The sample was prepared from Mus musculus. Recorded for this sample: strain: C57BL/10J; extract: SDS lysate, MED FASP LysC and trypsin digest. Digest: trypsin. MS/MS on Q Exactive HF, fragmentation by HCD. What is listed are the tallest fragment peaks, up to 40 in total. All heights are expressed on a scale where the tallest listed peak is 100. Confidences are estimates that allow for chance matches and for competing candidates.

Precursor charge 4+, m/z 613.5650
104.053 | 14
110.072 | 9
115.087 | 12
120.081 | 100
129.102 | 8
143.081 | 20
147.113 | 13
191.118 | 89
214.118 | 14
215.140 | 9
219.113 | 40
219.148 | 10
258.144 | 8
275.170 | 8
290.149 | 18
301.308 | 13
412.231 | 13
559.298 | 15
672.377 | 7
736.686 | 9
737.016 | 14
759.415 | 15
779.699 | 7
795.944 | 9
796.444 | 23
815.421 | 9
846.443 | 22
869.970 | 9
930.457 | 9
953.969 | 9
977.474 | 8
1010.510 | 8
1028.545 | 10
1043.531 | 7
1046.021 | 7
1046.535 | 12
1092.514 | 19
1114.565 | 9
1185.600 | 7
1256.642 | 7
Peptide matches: {"AFAAALDERSTLLDMSSIFHQK": "99%"}
Modified residues: none | Formula: C108H171N29O34S | Calculated monoisotopic mass: 2450.2264 Da | Error: +1.8 ppm | Intensity explained: 73% | Bond coverage: 13 of 21 | Precursor neutral mass: 2450.231 Da
Annotation: 147.113 -> y1+, 275.170 -> y2+, 412.231 -> y3+, 559.298 -> y4+, 672.377 -> y5+, 759.415 -> y6+, 846.443 -> y7+, 1092.514 -> y9+, 953.969 -> y16++, 1010.510 -> y17++, 1046.021 -> y18++, 219.113 -> b2+, 290.149 -> b3+, 129.102 -> y1-H2O+, 258.144 -> y2-NH3+, 191.118 -> a2+, 115.087 -> internal AA-CO, 143.081 -> internal AA, 214.118 -> internal AAA, 215.140 -> internal TL, 104.053 -> immonium M, 110.072 -> immonium H, 120.081 -> immonium F